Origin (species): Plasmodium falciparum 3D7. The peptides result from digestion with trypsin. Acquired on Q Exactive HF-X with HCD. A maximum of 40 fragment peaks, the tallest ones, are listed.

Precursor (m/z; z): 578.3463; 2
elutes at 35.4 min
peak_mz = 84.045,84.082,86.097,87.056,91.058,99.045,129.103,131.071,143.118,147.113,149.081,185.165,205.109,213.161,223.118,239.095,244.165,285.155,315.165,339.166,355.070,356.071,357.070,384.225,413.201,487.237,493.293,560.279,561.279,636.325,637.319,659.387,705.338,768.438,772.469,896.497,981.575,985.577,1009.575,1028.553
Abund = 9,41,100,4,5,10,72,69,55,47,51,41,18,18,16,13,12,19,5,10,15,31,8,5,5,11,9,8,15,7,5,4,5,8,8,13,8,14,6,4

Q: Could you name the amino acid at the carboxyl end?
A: K = lysine.

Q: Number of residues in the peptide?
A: Number of residues: 10.

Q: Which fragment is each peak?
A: {"147.113": "y1", "659.387": "y5", "772.469": "y6", "985.577": "y8", "493.293": "y8++", "285.155": "b3", "384.225": "b4", "768.438": "b7", "896.497": "b8", "1009.575": "b9", "129.103": "y1-H2O", "143.118": "a2", "84.045": "imm Q-NH3", "84.082": "imm K-NH3", "86.097": "imm L/I", "87.056": "imm N"}

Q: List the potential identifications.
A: GINVIRDQIK (prob. 99%)